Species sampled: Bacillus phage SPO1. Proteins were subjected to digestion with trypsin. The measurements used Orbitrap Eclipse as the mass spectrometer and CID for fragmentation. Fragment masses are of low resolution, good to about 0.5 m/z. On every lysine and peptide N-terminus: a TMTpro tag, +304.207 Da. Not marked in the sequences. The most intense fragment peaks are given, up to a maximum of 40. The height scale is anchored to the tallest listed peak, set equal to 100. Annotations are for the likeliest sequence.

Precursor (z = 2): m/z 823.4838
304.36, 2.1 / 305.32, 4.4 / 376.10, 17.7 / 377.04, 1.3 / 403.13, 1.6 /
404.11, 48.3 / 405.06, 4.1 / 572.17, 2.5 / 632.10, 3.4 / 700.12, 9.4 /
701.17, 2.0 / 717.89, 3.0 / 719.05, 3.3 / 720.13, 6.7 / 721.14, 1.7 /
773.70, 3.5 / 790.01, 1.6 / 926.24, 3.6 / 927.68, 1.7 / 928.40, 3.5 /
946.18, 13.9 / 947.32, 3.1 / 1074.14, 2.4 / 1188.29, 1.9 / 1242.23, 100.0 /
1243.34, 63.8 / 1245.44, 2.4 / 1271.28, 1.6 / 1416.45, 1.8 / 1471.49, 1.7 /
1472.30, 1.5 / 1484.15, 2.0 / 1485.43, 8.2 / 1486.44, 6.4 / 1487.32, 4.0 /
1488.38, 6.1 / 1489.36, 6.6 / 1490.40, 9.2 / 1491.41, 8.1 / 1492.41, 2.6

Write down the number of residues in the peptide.
12 residues in total.

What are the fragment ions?
1242.23 (y11), 1243.34 (y11 13C), 404.11 (b1), 376.10 (a1), 946.18 (y8), 700.12 (b4), 720.13 (y6), 405.06 (b1 13C), 926.24 (b6), 928.40 (y8-H2O), 947.32 (y8 13C), 572.17 (b3), 1074.14 (y9), 1245.44 (b9), 701.17 (b4 13C), 1188.29 (b8), 1471.49 (b11), 721.14 (y6 13C), 1472.30 (b11 13C)

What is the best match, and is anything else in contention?
VPAQPEYVGIIR
Match probability: 98%

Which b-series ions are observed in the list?
b1, b3, b4, b6, b8, b9 and b11.

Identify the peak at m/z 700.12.
The ion b4 accounts for m/z 700.12: the first 4 residues (VPAQ), charge 1+.